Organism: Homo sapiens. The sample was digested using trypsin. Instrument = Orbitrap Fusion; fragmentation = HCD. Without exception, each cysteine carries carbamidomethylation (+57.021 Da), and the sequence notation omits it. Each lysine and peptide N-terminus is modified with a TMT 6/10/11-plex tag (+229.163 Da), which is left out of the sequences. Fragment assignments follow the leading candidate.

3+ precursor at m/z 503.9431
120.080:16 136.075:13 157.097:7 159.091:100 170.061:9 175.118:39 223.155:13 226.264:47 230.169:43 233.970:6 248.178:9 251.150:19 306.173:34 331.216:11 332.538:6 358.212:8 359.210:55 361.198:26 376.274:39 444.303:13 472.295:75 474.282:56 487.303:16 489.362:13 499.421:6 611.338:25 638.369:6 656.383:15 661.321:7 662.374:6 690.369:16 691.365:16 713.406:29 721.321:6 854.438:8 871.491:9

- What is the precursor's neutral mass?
  Neutral mass = 3 × (m/z − 1.00728) = 1508.807 Da.

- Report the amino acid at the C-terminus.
  R (arginine).

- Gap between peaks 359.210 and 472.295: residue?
  The distance between the peaks is 113.085, which fits the residue mass of leucine or isoleucine (L/I), 113.084.

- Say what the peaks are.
  y1 +R at 175.118, y2 +W at 361.198, y3 +L at 474.282, y4 +H at 611.338, y4²⁺ at 306.173, y6 +GW at 854.438, b1 +E at 359.210, b2 +I at 472.295, b4 +PS at 656.383, b5 +G at 713.406, b4-H2O at 638.369, a1 at 331.216, a2 at 444.303, internal HL-CO at 223.155, internal HL at 251.150, imm. W at 159.091, cleaved tag at 230.169

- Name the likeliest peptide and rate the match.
  EIPSGWHLWR
Probability correct: 99%

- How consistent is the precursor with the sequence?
  Computed m/z 503.9437, giving -1.1 ppm error.

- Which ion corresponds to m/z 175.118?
  m/z 175.118 is assigned as y1, that is, the last residue (R), charge 1+.

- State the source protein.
  E3 ubiquitin-protein ligase UBR2 (UBR2, Q8IWV8), residues 1497 to 1506.

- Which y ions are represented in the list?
  y1, y2, y3, y4 and y6.